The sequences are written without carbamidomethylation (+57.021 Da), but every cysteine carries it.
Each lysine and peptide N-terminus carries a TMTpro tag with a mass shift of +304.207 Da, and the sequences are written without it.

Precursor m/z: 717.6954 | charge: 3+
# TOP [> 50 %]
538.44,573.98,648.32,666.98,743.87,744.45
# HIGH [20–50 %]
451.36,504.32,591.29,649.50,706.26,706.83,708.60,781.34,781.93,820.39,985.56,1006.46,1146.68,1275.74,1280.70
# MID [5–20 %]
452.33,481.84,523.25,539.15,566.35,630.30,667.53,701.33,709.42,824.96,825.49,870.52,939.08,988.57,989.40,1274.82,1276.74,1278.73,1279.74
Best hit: YFFNLSSM[+15.9949]TCEK 90%
Modifications: oxidation on M8; Elemental formula: C84[13C]14H149N17[15N]4O28S2; Precursor mass error: -1.4 ppm; Share of listed intensity explained: 26%; Bond coverage: 5 of 11; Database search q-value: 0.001; Protein's organism: Homo sapiens; Neutral mass: 2150.064 Da
Ions assigned:
744.45	b3-H2O
538.44	y6++
451.36	y1
706.26	b9++
1275.74	y8
452.33	y1 isotope
988.57	y5
539.15	b6++
1276.74	y8 isotope

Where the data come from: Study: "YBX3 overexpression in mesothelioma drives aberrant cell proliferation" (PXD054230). Sample: Homo sapiens. Conditions of this sample: material: cultured cells; mixed conditions: mesothelioma patient-derived cell lines 7T, 8T, 13T and healthy primary control cells. Proteolytic enzyme: trypsin. Acquired on Orbitrap Fusion Lumos with CID. Fragment tolerance: 0.5 m/z.